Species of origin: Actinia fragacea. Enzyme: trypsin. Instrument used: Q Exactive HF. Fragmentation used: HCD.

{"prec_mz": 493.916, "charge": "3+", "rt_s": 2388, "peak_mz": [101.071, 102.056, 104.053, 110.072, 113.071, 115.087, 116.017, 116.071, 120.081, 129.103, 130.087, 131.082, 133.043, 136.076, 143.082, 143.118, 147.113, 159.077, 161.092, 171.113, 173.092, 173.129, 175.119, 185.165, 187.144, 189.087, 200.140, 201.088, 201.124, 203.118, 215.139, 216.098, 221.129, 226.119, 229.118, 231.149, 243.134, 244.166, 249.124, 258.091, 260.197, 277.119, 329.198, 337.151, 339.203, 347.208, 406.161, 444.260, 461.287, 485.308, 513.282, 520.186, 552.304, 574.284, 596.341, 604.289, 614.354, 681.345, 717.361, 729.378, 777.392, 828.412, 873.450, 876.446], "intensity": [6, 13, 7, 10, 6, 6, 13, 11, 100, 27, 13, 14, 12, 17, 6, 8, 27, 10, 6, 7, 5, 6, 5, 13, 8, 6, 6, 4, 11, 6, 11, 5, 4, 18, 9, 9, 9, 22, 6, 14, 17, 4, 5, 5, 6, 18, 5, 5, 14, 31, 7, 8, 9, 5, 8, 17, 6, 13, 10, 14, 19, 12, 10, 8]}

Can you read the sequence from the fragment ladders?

Precursor m/z 493.916, charge 3+, neutral mass 1478.726 Da.

y-ion ladder, read starting at the C-terminus, from H2O plus a proton (19.018):
y1 147.113: +128.095 = K
y2 260.197: +113.084 = L/I
y4 485.308: +225.111 = a gap that may be P + Q (this step gives no order)
y5 614.354: +129.046 = E
y6 729.378: +115.024 = D
y7 876.446: +147.068 = F
Intact peptide (MH+) less the final y ion: 603.29 = residues left unassigned

b series (read from the N-terminus; start 1.007, a proton):
b2 200.140: +199.133 = a gap that may be A + K (this step gives no order)
b3 347.208: +147.068 = F
b4 444.260: +97.052 = P
b5 604.289: +160.029 = C(+57.02)

Putting the steps together: (199.133 Da)FPC[+57.0215]FDE(225.111 Da)LK. This is not a full sequence. L = Leu or Ile.

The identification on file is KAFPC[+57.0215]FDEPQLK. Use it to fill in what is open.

KA accounts for the 199.133 gap (calc. 199.132).
PQ accounts for the 225.111 gap (calc. 225.111).
The peptide's calculated mass is 1478.723 Da.

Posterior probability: 99%
Fragment matches: imm Q (101.07), imm E (102.06), imm F (120.08), y1-18 (129.10), y1-17 (130.09), imm C(cam) (133.04), y1 (147.11), b2 (200.14), y2 (260.20), b3-18 (329.20), PQL internal (339.20), b3 (347.21), b4 (444.26), y4 (485.31), PC[+57.0215]FD internal (520.19), y5-18 (596.34), b5 (604.29), y5 (614.35), y6 (729.38), y7 (876.45)